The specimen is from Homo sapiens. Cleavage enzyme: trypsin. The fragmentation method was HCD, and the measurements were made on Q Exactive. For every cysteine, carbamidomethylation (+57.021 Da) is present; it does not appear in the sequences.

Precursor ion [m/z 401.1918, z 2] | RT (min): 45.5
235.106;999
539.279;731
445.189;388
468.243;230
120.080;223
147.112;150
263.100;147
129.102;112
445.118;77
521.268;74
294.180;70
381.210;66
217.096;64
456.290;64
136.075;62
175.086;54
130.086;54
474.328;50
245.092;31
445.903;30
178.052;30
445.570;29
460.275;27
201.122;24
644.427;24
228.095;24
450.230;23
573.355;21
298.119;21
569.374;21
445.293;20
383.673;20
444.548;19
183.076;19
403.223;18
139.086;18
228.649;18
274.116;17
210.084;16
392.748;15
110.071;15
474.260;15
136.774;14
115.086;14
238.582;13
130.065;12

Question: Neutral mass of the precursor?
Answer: The calculation (m/z − 1.00728) × 2 returns 800.369 Da.

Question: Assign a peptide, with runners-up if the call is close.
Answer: DFASSFK
Chance of being right: 99%

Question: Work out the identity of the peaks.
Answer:
  120.080 Imm-F
  129.102 y1-H2O
  130.086 y1-NH3
  147.112 y1
  235.106 a2
  245.092 b2-H2O
  263.100 b2
  294.180 y2
  381.210 y3
  450.230 y4-H2O
  468.243 y4
  521.268 y5-H2O
  539.279 y5

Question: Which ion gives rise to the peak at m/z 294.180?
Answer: The peak at m/z 294.180 belongs to y2, i.e. the last 2 residues (FK), charge 1+.